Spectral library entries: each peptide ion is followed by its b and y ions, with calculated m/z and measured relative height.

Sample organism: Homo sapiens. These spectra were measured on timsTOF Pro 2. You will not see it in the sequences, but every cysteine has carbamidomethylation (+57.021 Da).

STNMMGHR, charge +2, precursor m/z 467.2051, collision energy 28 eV
303.1299 20 b3+
312.1779 27 y2+
369.1993 59 y3+
434.1704 16 b4+
500.2398 100 y4+
631.2803 46 y5+
745.3232 78 y6+
759.2913 15 b7+
846.3709 7 y7+

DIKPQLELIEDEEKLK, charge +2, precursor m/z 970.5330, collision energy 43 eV
260.1969 36 y2+
582.3246 58 b5+
695.4086 89 b6+
937.5353 78 b8+
1003.5306 15 y8+
1116.6146 35 y9+
1179.6620 100 b10+
1294.6890 28 b11+
1583.8527 36 y13+

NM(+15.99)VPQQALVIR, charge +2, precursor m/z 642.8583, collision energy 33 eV
262.0856 27 b2+
288.2030 4 y2+
361.1540 21 b3+
387.2714 3 y3+
458.2068 2 b4+
500.3555 3 y4+
571.3926 5 y5+
699.4512 7 y6+
714.3239 3 b6+
785.3610 1 b7+
827.5098 3 y7+
898.4451 2 b8+
924.5625 100 y8+
997.5135 3 b9+
1023.6309 9 y9+
1110.5975 1 b10+

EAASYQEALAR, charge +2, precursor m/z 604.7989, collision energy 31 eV
201.0870 4 b2+
246.1561 10 y2+
272.1241 12 b3+
359.1561 7 b4+
359.2401 16 y3+
430.2773 37 y4+
522.2195 3 b5+
559.3198 68 y5+
650.2780 6 b6+
687.3784 100 y6+
779.3206 3 b7+
850.3577 3 b8+
850.4418 67 y7+
937.4738 93 y8+
963.4418 2 b9+
1008.5109 65 y9+
1034.4789 1 b10+
1079.5480 6 y10+

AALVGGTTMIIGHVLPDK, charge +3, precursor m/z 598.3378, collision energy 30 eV
256.1656 43 b3+
262.1397 14 y2+
355.2340 13 b4+
359.1925 62 y3+
439.7584 15 y8++
472.2766 20 y4+
496.3004 13 y9++
561.8206 3 y10++
571.3450 12 y5+
612.3445 36 y11++
662.8683 23 y12++
691.3790 28 y13++
708.4039 14 y6+
719.8898 99 y14++
765.4254 35 y7+
766.4369 21 b16++
769.4240 100 y15++
802.4128 13 b9+
825.9660 20 y16++
861.4846 15 y17++
878.5094 44 y8+
915.4968 7 b10+
991.5935 36 y9+
1122.6340 25 y10+
1223.6816 17 y11+
1381.7509 7 y13+
1438.7722 10 y14+

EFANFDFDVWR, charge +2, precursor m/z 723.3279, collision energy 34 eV
277.1183 72 b2+
348.1554 27 b3+
361.1983 49 y2+
460.2667 17 y3+
462.1983 38 b4+
575.2936 76 y4+
609.2667 54 b5+
722.3621 45 y5+
837.3890 100 y6+
871.3621 45 b7+
984.4574 83 y7+
986.3890 34 b8+
1085.4574 29 b9+
1098.5004 20 y8+
1169.5375 52 y9+
1271.5367 22 b10+

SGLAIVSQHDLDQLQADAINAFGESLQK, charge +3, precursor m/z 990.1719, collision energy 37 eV
258.1448 21 b3+
275.1714 52 y2+
475.2875 53 y4+
541.3344 48 b6+
553.7957 82 y10++
561.3011 51 b11++
604.3301 21 y5+
661.3515 22 y6+
682.3463 64 y13++
682.8439 58 b13++
739.3859 67 b14++
746.3755 59 y14++
756.4250 19 b8+
802.9175 35 y15++
803.4152 53 b15++
808.4199 100 y7+
838.9338 62 b16++
866.9468 8 y16++
879.4570 9 y8+
896.4472 48 b17++
924.4603 42 y17++
931.9658 61 b18++
981.0024 42 y18++
988.5078 38 b19++
993.5000 74 y9+
1045.5293 55 b20++
1081.0479 60 b21++
1106.5841 33 y10+
1154.5820 22 b22++
1177.6212 55 y11+
1214.5906 17 y22++
1247.6140 28 b24++
1291.1301 9 b25++
1292.6481 21 y12+
1363.6852 47 y13+
1364.6804 49 b13+
1412.7274 9 y26++
1491.7438 38 y14+

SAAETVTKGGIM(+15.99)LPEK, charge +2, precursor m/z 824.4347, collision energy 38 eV
359.1561 37 b4+
460.2038 100 b5+
559.2722 92 b6+
660.3199 38 b7+
788.4149 30 b8+
860.4546 82 y8+
988.5496 77 y9+
1089.5973 31 y10+
1275.6614 14 b13+
1501.7567 45 b15+